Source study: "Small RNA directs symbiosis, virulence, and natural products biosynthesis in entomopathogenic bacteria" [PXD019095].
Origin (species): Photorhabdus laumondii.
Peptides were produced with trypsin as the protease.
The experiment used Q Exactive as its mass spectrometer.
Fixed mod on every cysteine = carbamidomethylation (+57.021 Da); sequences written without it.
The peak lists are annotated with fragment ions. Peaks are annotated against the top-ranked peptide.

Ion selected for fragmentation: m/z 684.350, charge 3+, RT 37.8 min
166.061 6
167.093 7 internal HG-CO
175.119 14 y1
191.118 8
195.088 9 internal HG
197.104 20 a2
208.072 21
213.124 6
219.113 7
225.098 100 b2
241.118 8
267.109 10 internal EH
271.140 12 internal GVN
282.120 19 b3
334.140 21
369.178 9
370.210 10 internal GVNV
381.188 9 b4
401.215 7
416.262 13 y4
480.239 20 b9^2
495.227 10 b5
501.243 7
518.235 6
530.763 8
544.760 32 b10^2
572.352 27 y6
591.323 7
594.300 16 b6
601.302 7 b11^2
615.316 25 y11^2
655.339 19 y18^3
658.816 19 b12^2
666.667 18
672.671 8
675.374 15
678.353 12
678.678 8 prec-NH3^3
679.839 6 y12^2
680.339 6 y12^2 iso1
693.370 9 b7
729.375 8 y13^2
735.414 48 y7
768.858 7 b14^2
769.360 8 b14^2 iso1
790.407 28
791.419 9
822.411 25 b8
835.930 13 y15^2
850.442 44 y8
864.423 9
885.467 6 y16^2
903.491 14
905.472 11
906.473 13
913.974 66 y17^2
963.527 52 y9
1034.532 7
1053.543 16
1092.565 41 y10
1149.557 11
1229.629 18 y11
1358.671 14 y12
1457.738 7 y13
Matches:
- SHGVNVVEHELDYGVAVAR (99%)
Modified residues: none | Theoretical neutral mass: 2050.0232 Da | Explained intensity: 73% | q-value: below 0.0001 | Source protein: D-serine dehydratase (dsdA, Q7N5H9) | Residues: 204-222 | Organism: Photorhabdus laumondii | Neutral mass: 2050.028 Da
Another precursor seems to contribute: FADMIDGQTITR/2 at m/z 684.34, with 219.113 [b2], 334.140 [b3], 675.374 [y6], 790.407 [y7], 903.491 [y8], 1034.532 [y9], 1149.557 [y10]